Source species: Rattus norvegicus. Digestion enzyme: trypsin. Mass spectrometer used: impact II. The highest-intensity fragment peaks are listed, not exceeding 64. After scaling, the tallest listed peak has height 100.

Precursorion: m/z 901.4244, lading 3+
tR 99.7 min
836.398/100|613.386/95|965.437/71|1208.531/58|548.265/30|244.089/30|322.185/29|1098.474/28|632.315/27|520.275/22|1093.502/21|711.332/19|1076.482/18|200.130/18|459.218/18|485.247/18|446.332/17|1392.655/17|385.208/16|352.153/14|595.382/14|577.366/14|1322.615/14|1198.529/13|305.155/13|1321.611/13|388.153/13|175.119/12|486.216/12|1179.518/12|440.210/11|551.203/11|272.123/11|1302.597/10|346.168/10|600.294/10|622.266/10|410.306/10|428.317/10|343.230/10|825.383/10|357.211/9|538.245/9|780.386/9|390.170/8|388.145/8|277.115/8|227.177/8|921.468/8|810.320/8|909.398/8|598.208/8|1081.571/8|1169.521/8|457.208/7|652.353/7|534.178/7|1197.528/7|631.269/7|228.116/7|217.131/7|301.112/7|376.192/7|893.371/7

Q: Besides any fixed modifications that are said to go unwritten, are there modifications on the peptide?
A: The answer is no.

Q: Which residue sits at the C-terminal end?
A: Arginine [R].

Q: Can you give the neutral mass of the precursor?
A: 2701.251 Da; that is (m/z − 1.00728) times 3.

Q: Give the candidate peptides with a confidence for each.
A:
  VGDLYYNTGDVLALDQEGFFYFR - confident

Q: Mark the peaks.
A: y1 = 175.12, DQ internal = 244.09, b3 = 272.12, y2-NH3 = 305.16, y2 = 322.19, a4 = 357.21, b4 = 385.21, NTGD internal = 388.15, y3 = 485.25, LDQE internal = 486.22, a5 = 520.28, y8-H2O++ = 538.25, b5 = 548.27, y4 = 632.32, b6 = 711.33, b7 = 825.38, y6 = 836.40, b8-NH3 = 909.40, y7 = 965.44, y8-NH3 = 1076.48, y8 = 1093.50, b10 = 1098.47, b11-H2O = 1179.52, b11 = 1197.53, y9 = 1208.53, y10 = 1321.61, y10 isotope = 1322.62, y11 = 1392.66

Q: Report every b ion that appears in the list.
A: b3, b4, b5, b6, b7, b10 and b11.